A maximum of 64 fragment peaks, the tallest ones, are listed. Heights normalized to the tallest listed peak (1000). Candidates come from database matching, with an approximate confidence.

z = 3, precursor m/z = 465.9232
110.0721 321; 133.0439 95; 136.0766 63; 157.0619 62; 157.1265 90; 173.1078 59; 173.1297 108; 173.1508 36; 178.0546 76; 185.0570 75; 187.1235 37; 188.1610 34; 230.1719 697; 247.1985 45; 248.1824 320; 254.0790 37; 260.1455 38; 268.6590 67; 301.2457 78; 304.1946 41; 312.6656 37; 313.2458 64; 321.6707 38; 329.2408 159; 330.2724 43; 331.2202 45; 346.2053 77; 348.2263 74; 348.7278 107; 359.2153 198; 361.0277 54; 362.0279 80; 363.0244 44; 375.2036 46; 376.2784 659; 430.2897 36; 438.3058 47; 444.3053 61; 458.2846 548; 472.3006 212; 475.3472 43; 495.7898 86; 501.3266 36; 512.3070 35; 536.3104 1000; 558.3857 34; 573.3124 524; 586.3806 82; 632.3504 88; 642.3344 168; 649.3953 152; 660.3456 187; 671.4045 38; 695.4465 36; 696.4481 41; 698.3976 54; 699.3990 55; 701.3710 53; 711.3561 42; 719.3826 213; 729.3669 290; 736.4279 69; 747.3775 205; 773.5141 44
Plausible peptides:
1) (+229.16)-K(+100.02)DSSLC(+57.02)K(+229.16) (confidence 0.90)
PTMs: a TMT 6/10/11-plex tag on the N-terminus, succinylation on K1, carbamidomethylation on C6 and a TMT 6/10/11-plex tag on K7
Elemental formula: C53[13C]8H104N12[15N]2O20S
Error: -0.2 ppm
Share of listed intensity explained: 59%
Backbone bonds with an ion: 6 of 6
Protein match: Serotransferrin (TF, P02787)
Position in protein: 509-515
Taxon: Homo sapiens
Matched peaks:
110.0721 321 n/a; 133.0439 95 immonium C(cam); 136.0766 63 n/a; 157.0619 62 n/a; 157.1265 90 n/a; 173.1078 59 n/a; 173.1297 108 n/a; 173.1508 36 n/a; 178.0546 76 n/a; 185.0570 75 n/a; 187.1235 37 n/a; 188.1610 34 n/a; 230.1719 697 tag ion; 247.1985 45 n/a; 248.1824 320 n/a; 254.0790 37 n/a; 260.1455 38 y2-NH3^2; 268.6590 67 y2^2; 301.2457 78 n/a; 304.1946 41 n/a; 312.6656 37 n/a; 313.2458 64 n/a; 321.6707 38 b3-H2O^2; 329.2408 159 n/a; 330.2724 43 n/a; 331.2202 45 n/a; 346.2053 77 n/a; 348.2263 74 n/a; 348.7278 107 n/a; 359.2153 198 n/a; 361.0277 54 n/a; 362.0279 80 n/a; 363.0244 44 n/a; 375.2036 46 n/a; 376.2784 659 y1; 430.2897 36 a1; 438.3058 47 n/a; 444.3053 61 n/a; 458.2846 548 b1; 472.3006 212 n/a; 475.3472 43 n/a; 495.7898 86 n/a; 501.3266 36 n/a; 512.3070 35 n/a; 536.3104 1000 y2; 558.3857 34 n/a; 573.3124 524 b2; 586.3806 82 n/a; 632.3504 88 a3; 642.3344 168 b3-H2O; 649.3953 152 y3; 660.3456 187 b3; 671.4045 38 n/a; 695.4465 36 n/a; 696.4481 41 n/a; 698.3976 54 n/a; 699.3990 55 n/a; 701.3710 53 n/a; 711.3561 42 n/a; 719.3826 213 a4; 729.3669 290 b4-H2O; 736.4279 69 y4; 747.3775 205 b4; 773.5141 44 n/a

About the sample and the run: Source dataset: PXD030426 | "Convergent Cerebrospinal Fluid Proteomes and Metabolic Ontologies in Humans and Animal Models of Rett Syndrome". The study's record names Homo sapiens and Rattus norvegicus. Proteolysis was carried out with trypsin. Tandem mass spectra were obtained on Orbitrap Fusion Lumos by means of HCD fragmentation.